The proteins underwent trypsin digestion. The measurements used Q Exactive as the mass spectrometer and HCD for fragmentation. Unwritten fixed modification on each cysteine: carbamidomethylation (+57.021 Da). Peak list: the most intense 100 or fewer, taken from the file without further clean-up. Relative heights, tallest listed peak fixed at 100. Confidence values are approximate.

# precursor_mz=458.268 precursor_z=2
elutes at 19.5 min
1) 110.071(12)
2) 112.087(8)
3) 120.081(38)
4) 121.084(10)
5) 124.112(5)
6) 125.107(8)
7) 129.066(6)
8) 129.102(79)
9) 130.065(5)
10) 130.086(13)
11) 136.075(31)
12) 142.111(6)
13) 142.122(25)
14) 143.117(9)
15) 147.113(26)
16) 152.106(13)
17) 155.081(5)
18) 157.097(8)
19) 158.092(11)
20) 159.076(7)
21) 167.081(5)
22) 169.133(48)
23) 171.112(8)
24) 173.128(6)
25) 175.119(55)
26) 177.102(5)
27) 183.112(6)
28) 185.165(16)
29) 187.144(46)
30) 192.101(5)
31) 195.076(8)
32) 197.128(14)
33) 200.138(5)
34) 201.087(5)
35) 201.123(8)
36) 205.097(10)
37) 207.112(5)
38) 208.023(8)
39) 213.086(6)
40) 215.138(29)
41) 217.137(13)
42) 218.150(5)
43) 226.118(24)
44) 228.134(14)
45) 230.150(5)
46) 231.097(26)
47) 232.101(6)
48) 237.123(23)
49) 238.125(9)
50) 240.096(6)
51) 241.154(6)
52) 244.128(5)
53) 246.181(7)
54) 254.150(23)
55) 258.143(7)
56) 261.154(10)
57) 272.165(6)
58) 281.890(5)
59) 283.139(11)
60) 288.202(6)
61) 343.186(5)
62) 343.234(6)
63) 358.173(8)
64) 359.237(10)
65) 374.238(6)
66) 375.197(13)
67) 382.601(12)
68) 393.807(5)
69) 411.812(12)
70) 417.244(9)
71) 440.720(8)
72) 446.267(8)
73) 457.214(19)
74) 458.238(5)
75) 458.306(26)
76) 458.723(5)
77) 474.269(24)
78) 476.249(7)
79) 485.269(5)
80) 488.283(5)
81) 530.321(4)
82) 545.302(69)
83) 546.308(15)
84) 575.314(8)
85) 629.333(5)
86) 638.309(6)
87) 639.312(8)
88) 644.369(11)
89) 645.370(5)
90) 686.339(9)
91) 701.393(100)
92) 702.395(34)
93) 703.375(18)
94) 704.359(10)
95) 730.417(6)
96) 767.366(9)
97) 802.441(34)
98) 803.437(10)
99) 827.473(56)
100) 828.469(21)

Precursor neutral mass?
914.521 Da = 2 × (m/z − 1.00728).

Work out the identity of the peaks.
175.119	y1+ +R
375.197	y3+ +AE
474.269	y4+ +V
545.302	y5+ +A
644.369	y6+ +V
701.393	y7+ +G
802.441	y8+ +T
215.138	b2+ +LT
158.092	y1-NH3+
358.173	y3-NH3+
197.128	b2-H2O+
254.150	b3-H2O+
187.144	a2+
228.134	internal GVA
258.143	internal TGV
112.087	imm. R-NH3
546.308	y5+ M+1
645.370	y6+ M+1
702.395	y7+ M+1

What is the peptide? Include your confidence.
LTGVAVAER
Match confidence: 0.99

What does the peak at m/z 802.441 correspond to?
m/z 802.441 = y8+; the last 8 residues (TGVAVAER), charge 1+.